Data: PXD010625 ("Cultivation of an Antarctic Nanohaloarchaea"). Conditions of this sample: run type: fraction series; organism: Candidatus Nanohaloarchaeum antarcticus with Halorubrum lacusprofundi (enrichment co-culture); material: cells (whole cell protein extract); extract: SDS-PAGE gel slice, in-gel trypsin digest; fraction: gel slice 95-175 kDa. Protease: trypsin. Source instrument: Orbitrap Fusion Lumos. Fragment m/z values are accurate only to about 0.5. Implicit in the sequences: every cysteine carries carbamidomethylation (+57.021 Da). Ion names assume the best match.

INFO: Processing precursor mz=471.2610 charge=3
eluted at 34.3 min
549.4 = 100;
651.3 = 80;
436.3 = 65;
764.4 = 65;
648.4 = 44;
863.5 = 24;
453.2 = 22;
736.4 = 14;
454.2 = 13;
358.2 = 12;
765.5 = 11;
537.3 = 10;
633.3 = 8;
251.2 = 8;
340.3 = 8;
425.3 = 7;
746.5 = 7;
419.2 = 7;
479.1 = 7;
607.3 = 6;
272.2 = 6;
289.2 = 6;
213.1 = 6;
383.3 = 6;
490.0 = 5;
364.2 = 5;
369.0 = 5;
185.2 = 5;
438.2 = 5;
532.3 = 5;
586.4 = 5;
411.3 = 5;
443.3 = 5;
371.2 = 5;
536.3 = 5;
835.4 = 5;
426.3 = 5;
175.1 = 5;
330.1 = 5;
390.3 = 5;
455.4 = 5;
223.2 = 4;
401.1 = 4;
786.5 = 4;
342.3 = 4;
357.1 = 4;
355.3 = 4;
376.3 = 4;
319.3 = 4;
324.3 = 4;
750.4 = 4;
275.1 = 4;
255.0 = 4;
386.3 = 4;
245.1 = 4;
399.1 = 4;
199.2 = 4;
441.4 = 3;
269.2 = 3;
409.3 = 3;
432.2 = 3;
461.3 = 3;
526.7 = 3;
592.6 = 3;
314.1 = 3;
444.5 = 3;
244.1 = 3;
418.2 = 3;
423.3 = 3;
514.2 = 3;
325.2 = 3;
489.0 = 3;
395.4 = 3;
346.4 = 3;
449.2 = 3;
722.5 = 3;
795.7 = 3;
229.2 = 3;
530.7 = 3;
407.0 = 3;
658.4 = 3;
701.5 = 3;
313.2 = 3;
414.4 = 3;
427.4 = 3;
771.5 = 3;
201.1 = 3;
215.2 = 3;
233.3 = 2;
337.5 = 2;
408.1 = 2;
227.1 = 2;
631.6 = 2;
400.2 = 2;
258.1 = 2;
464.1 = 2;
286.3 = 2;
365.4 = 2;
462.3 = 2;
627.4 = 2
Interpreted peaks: 175.1 is y1 +R; 289.2 is y2 +N; 436.3 is y3 +F; 549.4 is y4 +I; 648.4 is y5 +V; 251.2 is b2 +HL; 364.2 is b3 +I; 536.3 is b5 +DG; 651.3 is b6 +D; 764.4 is b7 +I; 863.5 is b8 +V; 633.3 is b6-H2O; 736.4 is a7; 765.5 is b7+i
Plausible peptides:
  HLIDGDIVIFNR | high, 99%
Molecular formula: C64H102N18O18 | Precursor mass error: -0.6 ppm | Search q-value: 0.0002 | Precursor neutral mass: 1410.761 Da